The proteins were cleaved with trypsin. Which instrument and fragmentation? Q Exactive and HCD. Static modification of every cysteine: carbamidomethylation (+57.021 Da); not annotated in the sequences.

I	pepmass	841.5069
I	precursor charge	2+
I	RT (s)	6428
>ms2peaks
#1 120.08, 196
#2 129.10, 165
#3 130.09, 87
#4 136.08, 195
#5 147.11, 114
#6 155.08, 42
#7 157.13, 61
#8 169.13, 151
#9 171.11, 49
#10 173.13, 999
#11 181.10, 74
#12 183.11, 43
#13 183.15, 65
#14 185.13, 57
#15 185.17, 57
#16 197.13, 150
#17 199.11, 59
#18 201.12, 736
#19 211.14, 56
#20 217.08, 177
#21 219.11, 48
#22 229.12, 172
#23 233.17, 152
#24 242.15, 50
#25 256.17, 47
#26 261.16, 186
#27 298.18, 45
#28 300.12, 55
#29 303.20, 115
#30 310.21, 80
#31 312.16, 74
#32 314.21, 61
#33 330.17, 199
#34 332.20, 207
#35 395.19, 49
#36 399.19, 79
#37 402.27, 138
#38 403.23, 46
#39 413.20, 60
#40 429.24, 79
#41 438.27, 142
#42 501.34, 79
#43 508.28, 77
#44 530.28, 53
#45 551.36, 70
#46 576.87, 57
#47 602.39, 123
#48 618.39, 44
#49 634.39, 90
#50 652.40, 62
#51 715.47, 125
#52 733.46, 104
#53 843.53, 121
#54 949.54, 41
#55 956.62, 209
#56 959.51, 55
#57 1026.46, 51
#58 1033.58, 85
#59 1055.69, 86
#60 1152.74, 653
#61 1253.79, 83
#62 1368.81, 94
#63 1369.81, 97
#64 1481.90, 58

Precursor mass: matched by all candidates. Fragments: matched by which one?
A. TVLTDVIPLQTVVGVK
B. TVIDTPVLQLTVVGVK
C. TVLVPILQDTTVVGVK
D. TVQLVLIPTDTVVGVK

Choose B, TVIDTPVLQLTVVGVK. Matched ions (b and y): 14 for A, 18 for B, 9 for C and 7 for D.

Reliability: 99%
Peak annotations:
y1	147.11
y3	303.20
y4	402.27
y5	501.34
y6	602.39
y7	715.47
y8	843.53
y9	956.62
y10	1055.69
y11	1152.74
y11^2+	576.87
y12	1253.79
y13	1368.81
y14	1481.90
b2	201.12
b3	314.21
b4	429.24
b5	530.28
y1-H2O	129.10
y1-NH3	130.09
y12-H2O^2+	618.39
b2-H2O	183.11
b9-H2O	949.54
a2	173.13
int(PV-CO)	169.13
int(TP-CO)	171.11
int(TP-H2O)	181.10
int(PV)	197.13
int(TP)	199.11
int(DT)	217.08
int(ID)	229.12
int(LQ)	242.15
int(VVG)	256.17
int(TPV)	298.18
int(PVL)	310.21
int(IDT-H2O)	312.16
int(IDT)	330.17
int(DTPV)	413.20
int(PVLQ)	438.27
int(PVLQL)	551.36
int(PVLQLT)	652.40
y13 M+1	1369.81